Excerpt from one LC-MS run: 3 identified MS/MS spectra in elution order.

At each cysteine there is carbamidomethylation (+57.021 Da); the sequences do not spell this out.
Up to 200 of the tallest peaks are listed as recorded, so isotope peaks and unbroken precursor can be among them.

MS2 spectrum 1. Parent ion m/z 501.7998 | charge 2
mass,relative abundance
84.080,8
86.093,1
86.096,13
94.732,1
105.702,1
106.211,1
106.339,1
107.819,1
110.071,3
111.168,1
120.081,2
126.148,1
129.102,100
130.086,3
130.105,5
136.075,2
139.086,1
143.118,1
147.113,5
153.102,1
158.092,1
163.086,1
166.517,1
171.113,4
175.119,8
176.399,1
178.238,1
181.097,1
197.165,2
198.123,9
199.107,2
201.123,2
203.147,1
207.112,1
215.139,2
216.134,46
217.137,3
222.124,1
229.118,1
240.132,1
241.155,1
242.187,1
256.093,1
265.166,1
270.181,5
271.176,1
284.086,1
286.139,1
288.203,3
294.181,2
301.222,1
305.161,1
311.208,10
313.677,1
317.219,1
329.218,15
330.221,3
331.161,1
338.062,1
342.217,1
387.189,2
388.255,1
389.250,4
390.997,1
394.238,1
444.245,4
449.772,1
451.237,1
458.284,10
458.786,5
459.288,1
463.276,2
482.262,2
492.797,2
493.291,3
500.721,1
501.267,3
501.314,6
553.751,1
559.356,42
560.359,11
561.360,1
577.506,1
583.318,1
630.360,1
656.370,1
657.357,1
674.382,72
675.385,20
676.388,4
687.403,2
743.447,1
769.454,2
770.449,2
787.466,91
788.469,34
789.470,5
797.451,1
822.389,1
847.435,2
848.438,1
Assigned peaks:
- 175.119: y1
- 288.203: y2
- 389.250: y3
- 559.356: y5
- 674.382: y6
- 787.466: y7
- 394.238: y7^2
- 458.284: y8^2
- 216.134: b2
- 329.218: b3
- 444.245: b4
- 158.092: y1-NH3
- 271.176: y2-NH3
- 656.370: y6-H2O
- 657.357: y6-NH3
- 769.454: y7-H2O
- 449.772: y8-NH3^2
- 198.123: b2-H2O
- 199.107: b2-NH3
- 311.208: b3-H2O
- 301.222: a3
- 492.797: p-H2O^2
- 493.291: p-NH3^2
- 143.118: GL-CO internal
- 171.113: GL internal
- 201.123: ID-CO internal
- 215.139: LT internal
- 229.118: ID internal
- 242.187: KI internal
- 286.139: IDG internal
- 387.189: DGLT internal
- 84.080: imm. K-NH3
- 86.096: imm. L/I
- 217.137: b2+i
- 330.221: b3+i
- 458.786: y8^2+i
- 459.288: y8^2+2i
- 560.359: y5+i
- 561.360: y5+2i
- 675.385: y6+i
- 676.388: y6+2i
- 788.469: y7+i
- 789.470: y7+2i
Candidate peptides:
  SKIDGLTIR	99%
Error: -1.9 ppm
Observed mass: 1001.585 Da
Probable co-eluting peptide: M(ox)KQHLCDALAGLK [z=3] - y1 147.113, y3 317.219, y4 388.255, y7 687.403, y8 847.435

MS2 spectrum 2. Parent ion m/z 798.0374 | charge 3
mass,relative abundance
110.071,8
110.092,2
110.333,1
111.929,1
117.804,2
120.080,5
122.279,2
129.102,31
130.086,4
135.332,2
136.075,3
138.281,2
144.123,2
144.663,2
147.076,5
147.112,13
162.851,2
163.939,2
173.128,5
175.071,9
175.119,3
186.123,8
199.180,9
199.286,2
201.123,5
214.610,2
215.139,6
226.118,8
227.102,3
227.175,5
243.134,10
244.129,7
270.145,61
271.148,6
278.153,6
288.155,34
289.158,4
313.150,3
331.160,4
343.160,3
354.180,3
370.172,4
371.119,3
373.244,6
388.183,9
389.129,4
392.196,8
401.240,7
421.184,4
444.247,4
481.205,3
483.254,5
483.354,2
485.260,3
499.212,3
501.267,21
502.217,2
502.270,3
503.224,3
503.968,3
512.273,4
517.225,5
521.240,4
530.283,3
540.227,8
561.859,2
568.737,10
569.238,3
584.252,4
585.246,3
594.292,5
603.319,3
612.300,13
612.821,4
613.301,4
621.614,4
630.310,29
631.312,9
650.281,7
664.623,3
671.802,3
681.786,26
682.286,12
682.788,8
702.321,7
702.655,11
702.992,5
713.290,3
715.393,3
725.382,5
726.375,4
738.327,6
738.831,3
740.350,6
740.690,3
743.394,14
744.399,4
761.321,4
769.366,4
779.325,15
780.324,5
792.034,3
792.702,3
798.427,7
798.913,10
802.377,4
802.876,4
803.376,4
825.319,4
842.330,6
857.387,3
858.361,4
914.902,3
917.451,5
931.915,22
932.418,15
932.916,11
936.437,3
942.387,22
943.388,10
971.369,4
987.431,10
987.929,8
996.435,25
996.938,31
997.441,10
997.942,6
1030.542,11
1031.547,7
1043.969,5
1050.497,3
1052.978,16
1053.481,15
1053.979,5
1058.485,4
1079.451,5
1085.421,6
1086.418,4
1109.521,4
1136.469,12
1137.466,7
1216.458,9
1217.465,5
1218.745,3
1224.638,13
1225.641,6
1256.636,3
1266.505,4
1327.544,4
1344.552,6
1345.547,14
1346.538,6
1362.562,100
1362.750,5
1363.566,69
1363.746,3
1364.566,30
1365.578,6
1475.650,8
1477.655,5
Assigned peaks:
- 147.112: y1
- 278.153: y2
- 392.196: y3
- 521.240: y4
- 650.281: y5
- 779.325: y6
- 942.387: y7
- 1079.451: y8
- 540.227: y8^2
- 1136.469: y9
- 568.737: y9^2
- 1362.562: y11
- 681.786: y11^2
- 1475.650: y12
- 738.327: y12^2
- 802.377: y13^2
- 931.915: y16^2
- 996.435: y17^2
- 1052.978: y18^2
- 702.321: y18^3
- 1109.521: y19^2
- 175.071: b2
- 288.155: b3
- 401.240: b4
- 530.283: b5
- 917.451: b9
- 1030.542: b10
- 1256.636: b12
- 936.437: b17^2
- 129.102: y1-H2O
- 130.086: y1-NH3
- 503.224: y4-H2O
- 761.321: y6-H2O
- 1344.552: y11-H2O
- 1345.547: y11-NH3
- 987.431: y17-H2O^2
- 1043.969: y18-H2O^2
- 270.145: b3-H2O
- 512.273: b5-H2O
- 147.076: a2
- 373.244: a4
- 792.034: p-H2O^3
- 173.128: SL-CO internal
- 199.180: LL-CO internal
- 201.123: SL internal
- 215.139: LE-CO internal
- 227.102: PE internal
- 227.175: LL internal
- 243.134: LE internal
- 244.129: DK internal
- 313.150: SDK-H2O internal
- 331.160: SDK internal
- 388.183: GSDK internal
- 389.129: EGSD internal
- 421.184: PEGH internal
- 444.247: SDKI internal
- 713.290: PEGHYE internal
- 110.071: imm. H
- 136.075: imm. Y
- 271.148: b3-H2O+i
- 289.158: b3+i
- 569.238: y9^2+i
- 682.286: y11^2+i
- 682.788: y11^2+2i
- 702.655: y18^3+i
- 702.992: y18^3+2i
- 738.831: y12^2+i
- 780.324: y6+i
- 802.876: y13^2+i
- 803.376: y13^2+2i
- 932.418: y16^2+i
- 932.916: y16^2+2i
- 943.388: y7+i
- 987.929: y17-H2O^2+i
- 996.938: y17^2+i
- 997.441: y17^2+2i
- 997.942: y17^2+3i
- 1031.547: b10+i
- 1053.481: y18^2+i
- 1053.979: y18^2+2i
- 1137.466: y9+i
- 1363.566: y11+i
- 1364.566: y11+2i
- 1365.578: y11+3i
Candidate peptides:
  SSLLEGSDKIPEGHYEEENMK	99%
Error: +0.1 ppm
Observed mass: 2391.090 Da

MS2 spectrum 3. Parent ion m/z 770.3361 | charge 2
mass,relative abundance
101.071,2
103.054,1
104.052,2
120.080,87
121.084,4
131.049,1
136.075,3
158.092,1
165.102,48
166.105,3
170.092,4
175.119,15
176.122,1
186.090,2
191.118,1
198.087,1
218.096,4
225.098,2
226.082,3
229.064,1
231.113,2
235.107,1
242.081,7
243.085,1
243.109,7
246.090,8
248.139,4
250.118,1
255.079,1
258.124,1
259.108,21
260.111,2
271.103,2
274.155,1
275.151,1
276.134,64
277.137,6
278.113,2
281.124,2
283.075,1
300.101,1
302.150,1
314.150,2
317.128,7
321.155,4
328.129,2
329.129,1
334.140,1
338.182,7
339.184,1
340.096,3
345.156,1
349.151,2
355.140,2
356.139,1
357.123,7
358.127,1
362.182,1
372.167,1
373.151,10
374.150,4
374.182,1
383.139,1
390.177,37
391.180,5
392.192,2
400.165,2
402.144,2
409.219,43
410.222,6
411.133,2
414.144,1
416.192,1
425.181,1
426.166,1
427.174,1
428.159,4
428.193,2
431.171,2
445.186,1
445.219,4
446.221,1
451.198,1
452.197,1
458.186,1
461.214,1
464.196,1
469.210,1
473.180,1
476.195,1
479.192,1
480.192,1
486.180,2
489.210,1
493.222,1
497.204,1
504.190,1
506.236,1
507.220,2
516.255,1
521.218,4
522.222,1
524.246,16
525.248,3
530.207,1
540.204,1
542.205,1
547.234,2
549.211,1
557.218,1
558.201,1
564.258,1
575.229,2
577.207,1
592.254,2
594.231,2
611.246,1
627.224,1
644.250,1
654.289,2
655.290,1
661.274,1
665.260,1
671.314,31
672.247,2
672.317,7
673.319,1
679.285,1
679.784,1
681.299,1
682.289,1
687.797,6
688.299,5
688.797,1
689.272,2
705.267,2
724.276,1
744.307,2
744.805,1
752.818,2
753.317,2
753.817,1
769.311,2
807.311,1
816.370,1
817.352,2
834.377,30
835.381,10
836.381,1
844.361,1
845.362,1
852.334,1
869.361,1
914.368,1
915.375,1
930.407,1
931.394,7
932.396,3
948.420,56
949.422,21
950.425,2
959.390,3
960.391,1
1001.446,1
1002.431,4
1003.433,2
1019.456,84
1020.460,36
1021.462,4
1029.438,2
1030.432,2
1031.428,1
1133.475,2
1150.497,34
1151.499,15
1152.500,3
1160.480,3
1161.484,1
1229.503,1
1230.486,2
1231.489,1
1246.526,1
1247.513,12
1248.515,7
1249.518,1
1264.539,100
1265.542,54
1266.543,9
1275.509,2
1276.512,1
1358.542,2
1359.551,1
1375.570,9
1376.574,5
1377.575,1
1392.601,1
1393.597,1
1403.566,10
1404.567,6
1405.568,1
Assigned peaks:
- 175.119: y1
- 338.182: y2
- 409.219: y3
- 524.246: y4
- 671.314: y5
- 834.377: y6
- 948.420: y7
- 1019.456: y8
- 1150.497: y9
- 1264.539: y10
- 1392.601: y11
- 276.134: b2
- 390.177: b3
- 521.218: b4
- 592.254: b5
- 869.361: b7
- 158.092: y1-NH3
- 321.155: y2-NH3
- 392.192: y3-NH3
- 506.236: y4-H2O
- 507.220: y4-NH3
- 654.289: y5-NH3
- 816.370: y6-H2O
- 817.352: y6-NH3
- 930.407: y7-H2O
- 931.394: y7-NH3
- 1001.446: y8-H2O
- 1002.431: y8-NH3
- 1133.475: y9-NH3
- 1246.526: y10-H2O
- 1247.513: y10-NH3
- 1375.570: y11-NH3
- 687.797: y11-H2O^2
- 258.124: b2-H2O
- 259.108: b2-NH3
- 372.167: b3-H2O
- 373.151: b3-NH3
- 504.190: b4-NH3
- 575.229: b5-NH3
- 689.272: b6-NH3
- 852.334: b7-NH3
- 248.139: a2
- 362.182: a3
- 493.222: a4
- 564.258: a5
- 218.096: NM-CO internal
- 235.107: AY internal
- 243.109: QN internal
- 246.090: NM internal
- 250.118: NY-CO internal
- 278.113: NY internal
- 317.128: NMA internal
- 334.140: FDA internal
- 349.151: ANY internal
- 374.150: QNM internal
- 425.181: NYF internal
- 426.166: YFD internal
- 431.171: NMAN internal
- 445.186: QNMA internal
- 480.192: MANY internal
- 497.204: YFDA internal
- 540.204: NYFD internal
- 101.071: imm. Q
- 104.052: imm. M
- 120.080: imm. F
- 136.075: imm. Y
- 121.084: imm. F+i
- 176.122: y1+i
- 260.111: b2-NH3+i
- 277.137: b2+i
- 339.184: y2+i
- 391.180: b3+i
- 410.222: y3+i
- 522.222: b4+i
- 525.248: y4+i
- 655.290: y5-NH3+i
- 672.317: y5+i
- 673.319: y5+2i
- 688.299: y11-H2O^2+i
- 688.797: y11-H2O^2+2i
- 835.381: y6+i
- 836.381: y6+2i
- 932.396: y7-NH3+i
- 949.422: y7+i
- 950.425: y7+2i
- 1003.433: y8-NH3+i
- 1020.460: y8+i
- 1021.462: y8+2i
- 1151.499: y9+i
- 1152.500: y9+2i
- 1248.515: y10-NH3+i
- 1249.518: y10-NH3+2i
- 1265.542: y10+i
- 1266.543: y10+2i
- 1376.574: y11-NH3+i
- 1377.575: y11-NH3+2i
- 1393.597: y11+i
Candidate peptides:
  FQNMANYFDAYR	99%
Error: -2.3 ppm
Observed mass: 1538.658 Da

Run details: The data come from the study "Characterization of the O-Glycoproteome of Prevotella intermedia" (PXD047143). The origin of the sample is Prevotella intermedia ATCC 25611 = DSM 20706. Sample conditions: strain: ATCC 25611. enzyme=trypsin. Data acquired on Orbitrap Fusion Lumos.